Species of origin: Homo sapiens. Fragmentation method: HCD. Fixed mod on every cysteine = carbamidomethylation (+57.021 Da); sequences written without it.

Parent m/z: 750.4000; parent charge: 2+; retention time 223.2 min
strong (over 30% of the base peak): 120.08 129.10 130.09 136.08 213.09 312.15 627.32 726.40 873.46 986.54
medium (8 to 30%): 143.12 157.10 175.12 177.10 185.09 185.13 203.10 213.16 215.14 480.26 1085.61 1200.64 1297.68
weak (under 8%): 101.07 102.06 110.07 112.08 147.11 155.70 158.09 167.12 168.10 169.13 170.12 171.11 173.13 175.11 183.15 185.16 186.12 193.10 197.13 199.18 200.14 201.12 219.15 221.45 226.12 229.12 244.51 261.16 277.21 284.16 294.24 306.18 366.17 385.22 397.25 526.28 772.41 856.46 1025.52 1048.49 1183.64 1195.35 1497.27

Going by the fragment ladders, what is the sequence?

Since the precursor at m/z 750.4000 has charge 2+, its neutral mass is 1498.785 Da.

y series | from C-terminus | start H2O + H+ (19.018):
y ion 480.26: +461.24 = a gap, left open
y ion 726.40: +246.14 = possibly F + V
y ion 986.54: +260.14 = possibly F + L/I
y ion 1085.61: +99.07 = V
y ion 1200.64: +115.03 = D
y ion 1297.68: +97.04 = P
From the last y ion to the intact peptide (MH+): 202.11 = perhaps T + T

b series, N-terminal end first, starting from the mass of a proton (1.007):
b2 203.10: +202.09 = possibly A + M, or T + T
b ion 627.32: +424.22 = a gap, left open
b ion 873.46: +246.14 = possibly F + V

Joining the ladders at b 627.32 and y 986.54: 113.06 = L/I
Joining the ladders at b 627.32 and y 726.40: 147.08 = F
Joining the ladders at b 873.46 and y 726.40: 99.06 = V
Joining the ladders at b 873.46 and y 480.26: 147.08 = F

What the steps support is [202.09]PDVLFVF[461.24]; they leave the rest open. Mass does not tell L from I, so L stands for either.

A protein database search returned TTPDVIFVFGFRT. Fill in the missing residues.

202.09 = TT (calculated 202.095)
461.24 = GFRT (calculated 461.239)
Whole peptide: calculated 1498.782 Da, measured 1498.785.

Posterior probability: 99%
Peaks accounted for: y4 at 480.26, y6 at 726.40, y8 at 986.54, y9 at 1085.61, y10 at 1200.64, y11 at 1297.68, b2 at 203.10, b6 at 627.32, b8 at 873.46, y1-H2O at 102.06, y10-NH3 at 1183.64, b2-H2O at 185.09, a2 at 175.11, internal-PDV at 312.15, immonium F at 120.08